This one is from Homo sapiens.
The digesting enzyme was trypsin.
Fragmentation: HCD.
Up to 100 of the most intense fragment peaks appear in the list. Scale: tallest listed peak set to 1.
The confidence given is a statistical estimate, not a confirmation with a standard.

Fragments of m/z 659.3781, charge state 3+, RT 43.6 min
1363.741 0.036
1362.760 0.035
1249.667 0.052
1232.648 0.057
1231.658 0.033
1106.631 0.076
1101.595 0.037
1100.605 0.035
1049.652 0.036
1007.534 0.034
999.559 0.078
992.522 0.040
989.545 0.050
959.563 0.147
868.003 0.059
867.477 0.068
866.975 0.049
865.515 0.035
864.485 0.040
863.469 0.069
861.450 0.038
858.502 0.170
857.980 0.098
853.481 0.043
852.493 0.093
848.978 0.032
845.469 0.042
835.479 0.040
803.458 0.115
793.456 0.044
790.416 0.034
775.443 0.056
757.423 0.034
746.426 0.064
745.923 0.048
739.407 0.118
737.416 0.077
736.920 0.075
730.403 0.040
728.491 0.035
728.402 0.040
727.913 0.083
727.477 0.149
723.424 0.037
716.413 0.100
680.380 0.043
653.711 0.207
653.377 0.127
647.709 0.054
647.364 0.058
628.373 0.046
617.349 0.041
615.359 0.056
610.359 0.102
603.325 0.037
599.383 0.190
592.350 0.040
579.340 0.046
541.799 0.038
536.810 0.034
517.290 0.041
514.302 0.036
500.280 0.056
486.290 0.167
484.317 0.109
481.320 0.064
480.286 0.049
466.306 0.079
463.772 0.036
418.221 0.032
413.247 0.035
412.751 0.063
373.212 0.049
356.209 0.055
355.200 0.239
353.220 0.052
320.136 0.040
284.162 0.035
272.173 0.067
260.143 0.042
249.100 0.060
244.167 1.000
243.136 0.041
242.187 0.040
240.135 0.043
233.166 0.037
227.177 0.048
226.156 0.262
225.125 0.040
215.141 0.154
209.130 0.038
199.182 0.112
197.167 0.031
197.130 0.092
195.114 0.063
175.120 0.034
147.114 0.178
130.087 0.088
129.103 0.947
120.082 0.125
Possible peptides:
  ELKKEELFTMKLIEPK: firm, 99%
PTMs: none
Mass error: +3.1 ppm
Bond coverage: 14 of 15
Neutral mass: 1975.112 Da
Peaks accounted for:
- imm F, 120.082
- y1-H2O, 129.103
- y1-NH3, 130.087
- y1, 147.114
- internal LI-CO, 199.182
- a2, 215.141
- b2-H2O, 225.125
- y2-H2O, 226.156
- internal LI, 227.177
- internal LK, 242.187
- b2, 243.136
- y2, 244.167
- internal MK, 260.143
- b3-H2O, 353.220
- y3-H2O, 355.200
- y3, 373.212
- y8++, 480.286
- b4-H2O, 481.320
- internal KLIE, 484.317
- y4, 486.290
- b8-H2O++, 500.280
- y5, 599.383
- y10++, 610.359
- b5, 628.373
- prec-H2O+++, 653.377
- prec-NH3+++, 653.711
- b11-H2O++, 680.380
- y6, 727.477
- y12-H2O++, 730.403
- b12-H2O++, 736.920
- b12-NH3++, 737.416
- y12++, 739.407
- b12++, 745.923
- b12++ M+1, 746.426
- b6, 757.423
- b13-H2O++, 793.456
- y13++, 803.458
- b7-H2O, 852.493
- b7-NH3, 853.481
- b14-H2O++, 857.980
- y7, 858.502
- b14++, 866.975
- b14++ M+1, 867.477
- y8, 959.563
- b8-H2O, 999.559
- b9-H2O, 1100.605
- b9-NH3, 1101.595
- y9, 1106.631
- b10-H2O, 1231.658
- b10-NH3, 1232.648
- b10, 1249.667